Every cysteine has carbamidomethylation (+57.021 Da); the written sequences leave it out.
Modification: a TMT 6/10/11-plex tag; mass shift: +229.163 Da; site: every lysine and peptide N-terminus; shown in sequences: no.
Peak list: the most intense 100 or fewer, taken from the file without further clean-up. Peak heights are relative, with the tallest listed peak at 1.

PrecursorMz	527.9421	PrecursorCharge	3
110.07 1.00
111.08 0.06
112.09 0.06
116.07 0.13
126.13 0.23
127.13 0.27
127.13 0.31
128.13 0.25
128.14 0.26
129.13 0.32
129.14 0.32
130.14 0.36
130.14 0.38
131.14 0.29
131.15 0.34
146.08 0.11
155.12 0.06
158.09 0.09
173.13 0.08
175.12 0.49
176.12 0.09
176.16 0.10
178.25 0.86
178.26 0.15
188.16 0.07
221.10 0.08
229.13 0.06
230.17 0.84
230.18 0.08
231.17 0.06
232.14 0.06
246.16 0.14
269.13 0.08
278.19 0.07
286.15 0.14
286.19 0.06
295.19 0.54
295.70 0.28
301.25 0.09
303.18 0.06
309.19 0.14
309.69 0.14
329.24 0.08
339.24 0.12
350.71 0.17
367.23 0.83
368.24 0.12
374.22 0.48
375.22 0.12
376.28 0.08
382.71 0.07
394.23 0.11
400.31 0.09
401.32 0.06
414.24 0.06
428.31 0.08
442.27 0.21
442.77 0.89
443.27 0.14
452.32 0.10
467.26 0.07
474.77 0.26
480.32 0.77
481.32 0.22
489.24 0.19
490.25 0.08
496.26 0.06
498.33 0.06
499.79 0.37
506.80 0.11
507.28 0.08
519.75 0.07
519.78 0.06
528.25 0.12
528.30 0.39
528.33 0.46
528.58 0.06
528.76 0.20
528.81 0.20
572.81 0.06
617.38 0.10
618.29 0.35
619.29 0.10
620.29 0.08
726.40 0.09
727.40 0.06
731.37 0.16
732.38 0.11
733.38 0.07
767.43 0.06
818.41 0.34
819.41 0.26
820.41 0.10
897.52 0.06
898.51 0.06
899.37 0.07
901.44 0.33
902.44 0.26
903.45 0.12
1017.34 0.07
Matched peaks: 110.07 = imm. H, 111.08 = imm. H isotope, 112.09 = imm. R-NH3, 126.13 = tag reporter, 127.13 = tag reporter, 127.13 = tag reporter, 128.13 = tag reporter, 128.14 = tag reporter, 129.13 = tag reporter, 129.14 = tag reporter, 130.14 = tag reporter, 130.14 = tag reporter, 131.14 = tag reporter, 131.15 = tag reporter, 158.09 = y1-NH3, 175.12 = y1, 176.12 = y1 isotope, 230.17 = whole tag, 231.17 = whole tag isotope, 286.15 = y2-NH3, 303.18 = y2, 309.19 = b3(2+), 339.24 = a1, 367.23 = b1, 368.24 = b1 isotope, 374.22 = y3, 375.22 = y3 isotope, 382.71 = b4(2+), 452.32 = a2, 480.32 = b2, 481.32 = b2 isotope, 489.24 = y4, 490.25 = y4 isotope, 617.38 = b3, 618.29 = y5, 619.29 = y5 isotope, 620.29 = y5 2nd isotope, 731.37 = y6, 732.38 = y6 isotope, 733.38 = y6 2nd isotope, 818.41 = y7, 819.41 = y7 isotope, 820.41 = y7 2nd isotope, 901.44 = y8-CH4SO, 902.44 = y8-CH4SO isotope, 903.45 = y8-CH4SO 2nd isotope
Candidate sequences:
1. HIHM(+15.99)SLEDAQR [99%]
PTMs: oxidation on M4
Calculated monoisotopic mass: 1580.7932 Da
Precursor error: +7.1 ppm
Intensity explained: 59%
Bonds covered: 10 of 10
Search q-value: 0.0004
Neutral mass: 1580.804 Da

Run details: Species sampled: Desulfitobacterium hafniense DCB-2. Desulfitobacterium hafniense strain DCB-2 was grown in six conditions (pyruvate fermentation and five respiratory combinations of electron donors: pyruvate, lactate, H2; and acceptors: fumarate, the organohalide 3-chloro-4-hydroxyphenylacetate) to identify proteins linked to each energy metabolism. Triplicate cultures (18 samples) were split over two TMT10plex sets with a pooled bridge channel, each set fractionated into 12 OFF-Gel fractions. Sample conditions: strain: DCB-2; material: cells; extract: OFF-Gel peptide fraction; fraction: 07. The enzyme used for digestion was trypsin. Setup: Orbitrap Fusion Lumos, HCD.